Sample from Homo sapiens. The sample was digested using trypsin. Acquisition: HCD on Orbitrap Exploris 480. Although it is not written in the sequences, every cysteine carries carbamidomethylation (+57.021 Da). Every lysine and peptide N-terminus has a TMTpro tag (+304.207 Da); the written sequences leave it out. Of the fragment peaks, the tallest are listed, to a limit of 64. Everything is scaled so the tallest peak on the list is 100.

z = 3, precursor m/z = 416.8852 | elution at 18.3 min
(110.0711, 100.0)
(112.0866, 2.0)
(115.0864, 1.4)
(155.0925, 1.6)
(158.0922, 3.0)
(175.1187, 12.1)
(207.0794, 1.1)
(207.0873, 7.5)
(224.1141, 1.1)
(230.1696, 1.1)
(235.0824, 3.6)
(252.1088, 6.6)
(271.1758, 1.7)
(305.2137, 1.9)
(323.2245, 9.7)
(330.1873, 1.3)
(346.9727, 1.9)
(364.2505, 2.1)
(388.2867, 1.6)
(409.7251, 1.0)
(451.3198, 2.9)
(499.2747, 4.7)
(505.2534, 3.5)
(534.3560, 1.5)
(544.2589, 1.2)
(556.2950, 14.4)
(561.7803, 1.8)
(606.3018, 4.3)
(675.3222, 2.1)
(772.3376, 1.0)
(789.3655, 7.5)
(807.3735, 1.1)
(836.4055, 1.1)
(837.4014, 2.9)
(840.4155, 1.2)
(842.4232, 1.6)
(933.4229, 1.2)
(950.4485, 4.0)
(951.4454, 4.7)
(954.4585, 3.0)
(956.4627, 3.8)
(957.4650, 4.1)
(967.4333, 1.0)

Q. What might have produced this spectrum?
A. HNSTGCLR, 98%

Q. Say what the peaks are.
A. 110.07 is immonium H; 175.12 is y1; 789.37 is y7-H2O; 606.30 is y5; 505.25 is y4; 158.09 is y1-NH3; 675.32 is y6-H2O; 112.09 is immonium R-NH3; 305.21 is intact tag; 271.18 is y2-NH3; 807.37 is y7

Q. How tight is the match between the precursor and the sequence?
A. The calculated m/z equals 416.8861; accordingly, the error equals -2.2 ppm.

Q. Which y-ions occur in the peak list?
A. y1, y4, y5 and y7.